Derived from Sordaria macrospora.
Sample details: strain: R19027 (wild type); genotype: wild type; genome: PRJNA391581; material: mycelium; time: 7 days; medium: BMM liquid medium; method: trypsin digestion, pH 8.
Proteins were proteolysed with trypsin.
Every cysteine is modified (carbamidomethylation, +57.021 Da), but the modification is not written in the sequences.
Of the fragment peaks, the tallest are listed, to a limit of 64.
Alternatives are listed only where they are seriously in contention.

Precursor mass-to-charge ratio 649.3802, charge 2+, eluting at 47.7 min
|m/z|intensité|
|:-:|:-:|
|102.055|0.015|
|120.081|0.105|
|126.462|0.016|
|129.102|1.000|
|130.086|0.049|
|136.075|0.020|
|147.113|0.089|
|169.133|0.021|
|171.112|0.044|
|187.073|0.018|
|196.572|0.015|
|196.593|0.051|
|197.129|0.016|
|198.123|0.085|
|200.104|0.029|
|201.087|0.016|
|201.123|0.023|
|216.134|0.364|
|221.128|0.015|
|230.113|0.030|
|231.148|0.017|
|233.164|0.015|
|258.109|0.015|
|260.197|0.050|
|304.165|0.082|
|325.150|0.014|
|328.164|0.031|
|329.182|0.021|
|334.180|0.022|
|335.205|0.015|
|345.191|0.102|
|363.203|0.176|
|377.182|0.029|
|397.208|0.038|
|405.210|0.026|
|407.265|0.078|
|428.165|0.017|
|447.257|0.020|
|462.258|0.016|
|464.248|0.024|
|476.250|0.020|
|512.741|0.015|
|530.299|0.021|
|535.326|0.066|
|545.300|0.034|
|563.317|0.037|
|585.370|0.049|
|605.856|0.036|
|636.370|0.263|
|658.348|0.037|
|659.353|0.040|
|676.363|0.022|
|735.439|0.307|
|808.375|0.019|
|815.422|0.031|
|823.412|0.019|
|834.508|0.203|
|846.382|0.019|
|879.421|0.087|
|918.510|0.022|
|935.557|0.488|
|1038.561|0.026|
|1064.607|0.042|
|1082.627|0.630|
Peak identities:
ion	m/z
immonium F	120.081
y1-H2O	129.102
y1-NH3	130.086
y1	147.113
b2-H2O	198.123
internal TV	201.123
b2	216.134
internal TQ	230.113
y2	260.197
internal VTQ	329.182
a3	335.205
b3-H2O	345.191
b3	363.203
internal TQF	377.182
y3	407.265
internal FTVV	447.257
b4	464.248
internal VTQF	476.250
y4	535.326
b5	563.317
y5	636.370
y6	735.439
y7	834.508
y8	935.557
b9	1038.561
y9-H2O	1064.607
y9	1082.627
Likeliest peptide: SKFTVVTQFIK (0.99)
Calculated mass: 1296.7442 Da; Bond coverage: 9 of 10; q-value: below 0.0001; From protein: Glucanase (SMACR_03724, A0A8S8ZGG9); Organism: Sordaria macrospora; Order not fixed by the main ion series: S1-K2